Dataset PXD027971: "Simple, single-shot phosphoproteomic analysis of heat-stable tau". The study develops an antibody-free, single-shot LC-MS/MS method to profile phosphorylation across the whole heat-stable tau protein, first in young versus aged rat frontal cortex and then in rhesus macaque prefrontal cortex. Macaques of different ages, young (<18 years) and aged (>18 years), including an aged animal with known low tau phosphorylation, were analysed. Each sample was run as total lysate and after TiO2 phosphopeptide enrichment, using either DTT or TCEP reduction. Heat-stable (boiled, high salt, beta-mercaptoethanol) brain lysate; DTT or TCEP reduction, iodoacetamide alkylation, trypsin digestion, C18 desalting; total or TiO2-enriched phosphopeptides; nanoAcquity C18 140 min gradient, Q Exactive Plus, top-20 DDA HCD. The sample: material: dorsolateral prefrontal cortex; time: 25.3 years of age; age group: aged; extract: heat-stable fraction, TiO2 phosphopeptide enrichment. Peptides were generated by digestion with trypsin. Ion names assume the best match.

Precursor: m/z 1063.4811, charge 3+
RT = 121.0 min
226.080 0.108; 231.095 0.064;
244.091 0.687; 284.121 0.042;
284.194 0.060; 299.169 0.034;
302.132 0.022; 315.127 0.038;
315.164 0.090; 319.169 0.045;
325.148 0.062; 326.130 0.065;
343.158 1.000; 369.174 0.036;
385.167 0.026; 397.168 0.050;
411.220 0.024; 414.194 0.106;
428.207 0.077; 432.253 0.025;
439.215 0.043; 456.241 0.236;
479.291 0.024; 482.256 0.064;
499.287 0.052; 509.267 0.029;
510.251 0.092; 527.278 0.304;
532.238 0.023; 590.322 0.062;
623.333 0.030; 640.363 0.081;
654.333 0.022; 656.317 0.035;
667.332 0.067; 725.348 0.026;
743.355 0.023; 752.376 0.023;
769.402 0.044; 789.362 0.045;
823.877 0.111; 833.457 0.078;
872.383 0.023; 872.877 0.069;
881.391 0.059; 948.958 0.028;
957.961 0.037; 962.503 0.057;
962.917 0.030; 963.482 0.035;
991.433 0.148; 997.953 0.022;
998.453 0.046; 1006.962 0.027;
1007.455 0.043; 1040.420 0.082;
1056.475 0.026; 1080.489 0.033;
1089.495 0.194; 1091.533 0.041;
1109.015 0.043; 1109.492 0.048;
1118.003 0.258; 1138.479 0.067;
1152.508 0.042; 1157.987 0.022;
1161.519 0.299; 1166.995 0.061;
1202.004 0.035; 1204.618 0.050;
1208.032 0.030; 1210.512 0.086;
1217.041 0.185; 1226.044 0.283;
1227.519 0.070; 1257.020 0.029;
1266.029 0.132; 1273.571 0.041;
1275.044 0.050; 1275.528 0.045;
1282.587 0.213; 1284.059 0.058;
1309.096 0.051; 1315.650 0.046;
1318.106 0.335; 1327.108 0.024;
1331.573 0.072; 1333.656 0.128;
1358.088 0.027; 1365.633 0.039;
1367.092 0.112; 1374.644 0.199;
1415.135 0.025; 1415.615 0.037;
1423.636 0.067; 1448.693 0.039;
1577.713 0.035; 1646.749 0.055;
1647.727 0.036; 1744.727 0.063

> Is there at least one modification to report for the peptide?
Yes. To report: phosphorylation on S15.

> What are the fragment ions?
b2-H2O 226.080
b2 244.091
internal VIA 284.194
a3 315.164
y3 319.169
b3-H2O 325.148
b3-NH3 326.130
b3 343.158
y4 432.253
b4-NH3 439.215
b4 456.241
a5 499.287
b5-H2O 509.267
b5-NH3 510.251
b5 527.278
internal PVGYD 532.238
y6 590.322
b6-NH3 623.333
b6 640.363
y12++ 667.332
b7-NH3 752.376
b7 769.402
y14++ 789.362
y15-H3PO4++ 823.877
y8 833.457
y15++ 872.877
y16-H3PO4++ 881.391
y9 962.503
y17-H3PO4++ 962.917
y18-H3PO4++ 991.433
y18++ 1040.420
y20-H3PO4++ 1089.495
y10 1091.533
y21-H3PO4++ 1118.003
y20++ 1138.479
y21-H2O++ 1157.987
y22-H3PO4++ 1161.519
y21++ 1166.995
y22-NH3++ 1202.004
y11 1204.618
y22++ 1210.512
y23-H3PO4++ 1226.044
y23-H2O++ 1266.029
y23++ 1275.044
y24-H3PO4++ 1282.587
y12-H2O 1315.650
y25-H3PO4++ 1318.106
y24++ 1331.573
y12 1333.656
y25-H2O++ 1358.088
y25++ 1367.092
y26-H3PO4++ 1374.644
b27-H3PO4++ 1415.135
y26++ 1423.636
y13 1448.693
y14 1577.713
y15-H3PO4 1646.749
y15 1744.727

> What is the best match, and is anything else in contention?
NEVIAIESGPVGYDS[Phospho]EDELEESRGTLGSR
Certainty: near certain
Competing matches: nothing close

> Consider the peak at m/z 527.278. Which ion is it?
It is b5 at m/z 527.278: the first 5 residues (NEVIA), charge 1+.

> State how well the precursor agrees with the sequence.
m/z (calc) = 1063.4804; error = +0.6 ppm.

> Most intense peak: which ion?
The ion b3 gives the peak at m/z 343.158; it corresponds to the first 3 residues (NEV), charge 1+.